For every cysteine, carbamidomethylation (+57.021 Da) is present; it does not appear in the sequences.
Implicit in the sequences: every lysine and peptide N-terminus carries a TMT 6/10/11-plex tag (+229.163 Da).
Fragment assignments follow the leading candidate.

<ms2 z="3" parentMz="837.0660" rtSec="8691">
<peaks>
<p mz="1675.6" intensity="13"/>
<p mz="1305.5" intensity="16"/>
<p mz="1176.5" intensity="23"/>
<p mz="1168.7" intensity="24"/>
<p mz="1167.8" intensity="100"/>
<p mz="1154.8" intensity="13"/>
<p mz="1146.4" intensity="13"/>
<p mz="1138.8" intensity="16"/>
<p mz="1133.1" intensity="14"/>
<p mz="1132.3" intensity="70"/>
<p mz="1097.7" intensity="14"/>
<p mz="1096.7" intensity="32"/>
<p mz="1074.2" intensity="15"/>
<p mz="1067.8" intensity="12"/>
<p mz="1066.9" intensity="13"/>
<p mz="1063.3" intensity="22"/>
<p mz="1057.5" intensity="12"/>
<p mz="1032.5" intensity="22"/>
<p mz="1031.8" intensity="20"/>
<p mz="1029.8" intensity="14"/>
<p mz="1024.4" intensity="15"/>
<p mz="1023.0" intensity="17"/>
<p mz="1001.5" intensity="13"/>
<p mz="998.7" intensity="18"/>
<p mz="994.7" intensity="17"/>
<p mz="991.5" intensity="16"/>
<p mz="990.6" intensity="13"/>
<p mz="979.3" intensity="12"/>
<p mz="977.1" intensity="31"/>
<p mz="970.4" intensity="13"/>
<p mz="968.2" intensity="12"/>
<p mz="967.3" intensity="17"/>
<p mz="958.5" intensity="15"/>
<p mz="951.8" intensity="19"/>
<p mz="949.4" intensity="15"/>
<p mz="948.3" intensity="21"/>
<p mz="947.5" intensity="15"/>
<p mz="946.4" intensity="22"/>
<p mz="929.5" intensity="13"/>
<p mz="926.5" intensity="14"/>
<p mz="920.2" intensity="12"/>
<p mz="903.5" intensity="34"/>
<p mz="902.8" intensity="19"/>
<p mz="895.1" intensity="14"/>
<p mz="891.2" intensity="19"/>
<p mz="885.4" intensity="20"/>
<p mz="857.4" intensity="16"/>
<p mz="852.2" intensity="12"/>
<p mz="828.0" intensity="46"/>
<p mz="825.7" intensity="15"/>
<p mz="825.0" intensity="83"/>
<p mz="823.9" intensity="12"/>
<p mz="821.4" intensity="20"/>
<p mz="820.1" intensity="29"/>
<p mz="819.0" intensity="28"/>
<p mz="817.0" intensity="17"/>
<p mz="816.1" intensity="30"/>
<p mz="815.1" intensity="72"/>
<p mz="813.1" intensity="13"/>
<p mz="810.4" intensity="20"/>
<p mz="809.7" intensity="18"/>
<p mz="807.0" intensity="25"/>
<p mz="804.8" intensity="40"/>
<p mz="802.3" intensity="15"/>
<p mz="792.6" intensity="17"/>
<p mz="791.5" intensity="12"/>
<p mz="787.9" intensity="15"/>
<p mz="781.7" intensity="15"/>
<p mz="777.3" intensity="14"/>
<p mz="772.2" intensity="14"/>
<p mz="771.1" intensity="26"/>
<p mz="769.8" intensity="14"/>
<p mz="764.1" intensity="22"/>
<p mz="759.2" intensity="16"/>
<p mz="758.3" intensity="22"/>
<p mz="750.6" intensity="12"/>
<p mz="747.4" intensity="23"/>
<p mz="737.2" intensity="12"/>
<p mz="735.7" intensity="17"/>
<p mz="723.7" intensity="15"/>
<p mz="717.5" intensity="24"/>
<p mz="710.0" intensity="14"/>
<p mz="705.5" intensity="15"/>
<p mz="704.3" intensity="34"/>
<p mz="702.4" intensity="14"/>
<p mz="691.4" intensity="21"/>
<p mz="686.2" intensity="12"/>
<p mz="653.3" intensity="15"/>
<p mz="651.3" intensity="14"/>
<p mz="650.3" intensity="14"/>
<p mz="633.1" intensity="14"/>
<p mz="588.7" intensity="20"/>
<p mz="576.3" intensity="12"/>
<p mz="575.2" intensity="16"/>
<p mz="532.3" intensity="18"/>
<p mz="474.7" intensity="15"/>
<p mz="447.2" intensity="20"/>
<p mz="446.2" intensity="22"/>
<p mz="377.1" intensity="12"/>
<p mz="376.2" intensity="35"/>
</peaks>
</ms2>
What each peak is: y4+ = 446.2 | y5+ = 575.2 | y8+ = 946.4 | b8+ = 1176.5 | b9++ = 653.3 | b16++ = 1096.7 | b17++ = 1132.3 | b18++ = 1167.8 | y6-H2O+ or b4-H2O+ = 686.2 | y6+ or b4+ = 704.3 | y15++ or b13++ = 902.8 | b14++ or y16++ = 967.3 | y8+ iso1 = 947.5
Call: M[+15.9949]AQQMLDLEEQLEEEEAAR selected as M+1 - 0.90
Molecular formula: C100[13C]4H171N26[15N]O40S2; Source protein: Myosin-11 (MYH11, P35749); Species: Homo sapiens; Observed mass: 2508.176 Da (M+1 peak)

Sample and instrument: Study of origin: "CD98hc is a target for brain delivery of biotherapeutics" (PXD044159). The specimen is from Homo sapiens. Digestion protease: trypsin. Fragment spectra were generated by CID and measured on Orbitrap Fusion. Fragment tolerance: 0.5 m/z.